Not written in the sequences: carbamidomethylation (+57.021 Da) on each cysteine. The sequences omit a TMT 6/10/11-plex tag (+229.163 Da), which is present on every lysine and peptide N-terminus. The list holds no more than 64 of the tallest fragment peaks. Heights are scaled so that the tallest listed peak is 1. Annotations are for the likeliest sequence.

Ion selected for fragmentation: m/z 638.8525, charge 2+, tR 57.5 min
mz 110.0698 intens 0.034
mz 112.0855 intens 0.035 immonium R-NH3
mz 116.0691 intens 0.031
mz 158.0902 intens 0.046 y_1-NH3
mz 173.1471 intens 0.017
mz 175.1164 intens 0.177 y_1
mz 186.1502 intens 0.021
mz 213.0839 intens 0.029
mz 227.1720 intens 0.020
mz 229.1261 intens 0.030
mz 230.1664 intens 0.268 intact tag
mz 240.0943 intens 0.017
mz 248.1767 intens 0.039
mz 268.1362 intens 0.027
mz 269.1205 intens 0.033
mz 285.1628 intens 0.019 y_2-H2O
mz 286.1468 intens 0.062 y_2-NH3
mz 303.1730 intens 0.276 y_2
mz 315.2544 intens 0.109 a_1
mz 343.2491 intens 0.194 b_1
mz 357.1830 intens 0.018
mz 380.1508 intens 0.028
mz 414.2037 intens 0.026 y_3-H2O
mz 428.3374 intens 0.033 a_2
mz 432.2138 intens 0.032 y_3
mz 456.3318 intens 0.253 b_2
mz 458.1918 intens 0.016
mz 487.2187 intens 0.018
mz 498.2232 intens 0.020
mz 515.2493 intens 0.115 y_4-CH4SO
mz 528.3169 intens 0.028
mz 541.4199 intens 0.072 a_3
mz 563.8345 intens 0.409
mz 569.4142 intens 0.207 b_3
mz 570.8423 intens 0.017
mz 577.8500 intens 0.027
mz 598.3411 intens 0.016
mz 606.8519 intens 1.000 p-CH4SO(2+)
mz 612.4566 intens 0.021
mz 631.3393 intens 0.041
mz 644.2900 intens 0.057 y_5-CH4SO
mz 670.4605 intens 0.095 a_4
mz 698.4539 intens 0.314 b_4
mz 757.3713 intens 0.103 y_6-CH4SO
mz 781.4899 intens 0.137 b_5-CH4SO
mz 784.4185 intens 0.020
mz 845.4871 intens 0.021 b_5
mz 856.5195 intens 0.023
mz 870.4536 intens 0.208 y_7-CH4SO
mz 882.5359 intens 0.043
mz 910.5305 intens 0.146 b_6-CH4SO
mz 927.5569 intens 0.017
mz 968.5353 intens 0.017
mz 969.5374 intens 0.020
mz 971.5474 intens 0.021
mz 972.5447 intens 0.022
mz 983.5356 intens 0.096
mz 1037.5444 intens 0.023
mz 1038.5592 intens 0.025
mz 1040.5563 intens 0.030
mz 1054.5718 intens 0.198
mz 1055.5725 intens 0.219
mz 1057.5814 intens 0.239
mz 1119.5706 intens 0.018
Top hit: LLIEM[Oxidation]EQR
Probability: 99%
Elemental formula: C52[13C]4H98N13[15N]O17S | Precursor error: -12.1 ppm | Backbone bonds with an ion: 7 of 7 | From protein: Creatine kinase B-type (Ckb, Q04447) | Position in protein: 359-366 | Organism: Mus musculus | Precursor neutral mass: 1275.690 Da | Order not fixed by the main ion series: none

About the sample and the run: Species: Mus musculus. Experimental condition: run type: fraction series; material: striatum; mixed conditions: vehicle + L-dopa and sitagliptin + L-dopa; fraction: fraction 01. Enzyme used for proteolysis: trypsin. Data were collected with HCD fragmentation on Orbitrap Exploris 240.